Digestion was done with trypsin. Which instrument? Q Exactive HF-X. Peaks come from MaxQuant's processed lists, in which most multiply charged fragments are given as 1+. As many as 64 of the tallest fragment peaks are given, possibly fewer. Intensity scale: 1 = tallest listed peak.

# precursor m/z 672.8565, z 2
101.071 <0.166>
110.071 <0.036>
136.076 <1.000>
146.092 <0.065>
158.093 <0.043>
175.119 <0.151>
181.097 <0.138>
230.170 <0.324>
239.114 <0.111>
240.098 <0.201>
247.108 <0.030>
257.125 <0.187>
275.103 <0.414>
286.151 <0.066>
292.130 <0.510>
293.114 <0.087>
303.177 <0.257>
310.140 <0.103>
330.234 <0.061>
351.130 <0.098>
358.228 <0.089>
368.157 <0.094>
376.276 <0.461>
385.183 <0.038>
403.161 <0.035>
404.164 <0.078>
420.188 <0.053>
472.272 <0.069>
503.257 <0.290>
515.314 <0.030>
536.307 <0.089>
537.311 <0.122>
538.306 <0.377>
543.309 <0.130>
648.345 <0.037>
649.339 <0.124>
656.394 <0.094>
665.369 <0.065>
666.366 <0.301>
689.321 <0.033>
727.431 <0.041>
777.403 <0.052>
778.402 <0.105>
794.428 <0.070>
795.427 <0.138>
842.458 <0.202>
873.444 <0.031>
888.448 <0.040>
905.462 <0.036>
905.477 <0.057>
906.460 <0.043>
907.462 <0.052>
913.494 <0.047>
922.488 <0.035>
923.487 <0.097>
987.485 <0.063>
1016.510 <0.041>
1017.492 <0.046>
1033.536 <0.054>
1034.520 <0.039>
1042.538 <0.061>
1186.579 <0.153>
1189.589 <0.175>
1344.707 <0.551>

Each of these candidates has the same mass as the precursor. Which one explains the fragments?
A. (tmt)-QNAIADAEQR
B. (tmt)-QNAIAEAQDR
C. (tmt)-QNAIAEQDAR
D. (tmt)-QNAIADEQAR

Select A ((tmt)-QNAIADAEQR). A count of matched b and y ions gives 14 for A, 9 for B, 9 for C and 11 for D.

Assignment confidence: near certain
Peak identities: 101.071 = immonium Q, 158.093 = y1-NH3, 175.119 = y1, 230.170 = tag ion, 286.151 = y2-NH3, 303.177 = y2, 330.234 = a1, 358.228 = b1, 472.272 = b2, 503.257 = y4, 515.314 = a3, 543.309 = b3, 656.394 = b4, 689.321 = y6, 727.431 = b5, 842.458 = b6, 873.444 = y8, 913.494 = b7, 987.485 = y9, 1042.538 = b8, 1344.707 = parent